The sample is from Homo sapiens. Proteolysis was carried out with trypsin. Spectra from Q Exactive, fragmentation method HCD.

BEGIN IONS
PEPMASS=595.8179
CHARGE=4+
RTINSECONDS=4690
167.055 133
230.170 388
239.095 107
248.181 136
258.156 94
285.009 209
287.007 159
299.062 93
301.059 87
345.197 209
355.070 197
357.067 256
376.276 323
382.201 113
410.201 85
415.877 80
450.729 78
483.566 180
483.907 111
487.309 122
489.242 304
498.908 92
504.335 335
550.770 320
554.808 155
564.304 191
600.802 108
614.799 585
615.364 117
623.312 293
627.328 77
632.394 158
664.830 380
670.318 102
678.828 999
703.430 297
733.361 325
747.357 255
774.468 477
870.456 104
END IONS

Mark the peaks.
whole tag 230.170; b1 345.197; y1 376.276; b4^2+ 382.201; b8^3+ 410.201; b5^2+ 450.729; y2-NH3 487.309; y2 504.335; b7^2+ 550.770; b8^2+ 614.799; y3-NH3 615.364; y3 632.394; b9-NH3^2+ 670.318; b9^2+ 678.828; y4 703.430; b10^2+ 747.357; y5 774.468

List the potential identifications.
#1 [TMT6plex]-DFRDHAEQQHIAAQQK[TMT6plex], probability 0.99